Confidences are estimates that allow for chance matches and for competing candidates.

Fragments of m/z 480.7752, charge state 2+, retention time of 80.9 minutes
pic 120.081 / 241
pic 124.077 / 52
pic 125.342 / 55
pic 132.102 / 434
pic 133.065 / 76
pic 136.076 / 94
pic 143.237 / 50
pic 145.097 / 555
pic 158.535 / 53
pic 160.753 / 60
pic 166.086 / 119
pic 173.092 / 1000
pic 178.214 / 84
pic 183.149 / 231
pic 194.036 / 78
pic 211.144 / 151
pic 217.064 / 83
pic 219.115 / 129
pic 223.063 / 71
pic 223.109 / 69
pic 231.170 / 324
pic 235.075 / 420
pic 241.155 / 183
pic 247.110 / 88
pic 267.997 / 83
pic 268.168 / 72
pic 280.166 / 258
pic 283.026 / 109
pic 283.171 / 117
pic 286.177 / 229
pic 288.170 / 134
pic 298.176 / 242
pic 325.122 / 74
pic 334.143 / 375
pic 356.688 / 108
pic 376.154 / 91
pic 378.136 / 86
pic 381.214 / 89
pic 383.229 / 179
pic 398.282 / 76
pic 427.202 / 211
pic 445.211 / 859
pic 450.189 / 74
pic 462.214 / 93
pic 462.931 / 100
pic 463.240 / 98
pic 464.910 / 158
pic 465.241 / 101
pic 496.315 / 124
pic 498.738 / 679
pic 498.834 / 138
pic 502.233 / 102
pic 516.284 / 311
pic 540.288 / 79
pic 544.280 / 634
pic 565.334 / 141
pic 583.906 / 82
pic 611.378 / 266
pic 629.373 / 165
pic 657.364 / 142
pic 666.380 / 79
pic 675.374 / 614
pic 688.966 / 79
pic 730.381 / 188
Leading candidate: TAIPISM[Oxidation]VL [99%]
Formula: C43H77N9O13S; Error: -0.3 ppm; Bond coverage: 6 of 8; Protein match: Sphingosine-1-phosphate phosphatase 1 (SGPP1, Q9BX95); Neutral mass: 959.536 Da
Peak identities:
y1	132.102
a2	145.097
b2	173.092
y2	231.170
b3-18	268.168
int(PIS-18)	280.166
b3	286.177
int(PIS)	298.176
int(SM[Oxidation]V)	334.143
b4	383.229
int(PISM[Oxidation])	445.211
y4	465.241
b5	496.315
int(PISM[Oxidation]V)	544.280
b6-18	565.334
y6-64	611.378
y6-18	657.364
b7-64	666.380
y6	675.374
b7	730.381

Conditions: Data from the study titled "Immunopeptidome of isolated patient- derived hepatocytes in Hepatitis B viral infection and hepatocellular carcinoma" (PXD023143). Organism: Homo sapiens. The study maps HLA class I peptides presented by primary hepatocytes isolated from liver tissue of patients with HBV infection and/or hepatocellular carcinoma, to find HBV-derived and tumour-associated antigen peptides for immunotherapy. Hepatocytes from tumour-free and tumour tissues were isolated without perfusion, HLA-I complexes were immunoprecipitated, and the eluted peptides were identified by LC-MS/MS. Experimental condition: extract: HLA-I bound peptides (immunoprecipitation). Measurement was carried out with no protease digestion. Data were collected with HCD fragmentation on Orbitrap Fusion Lumos.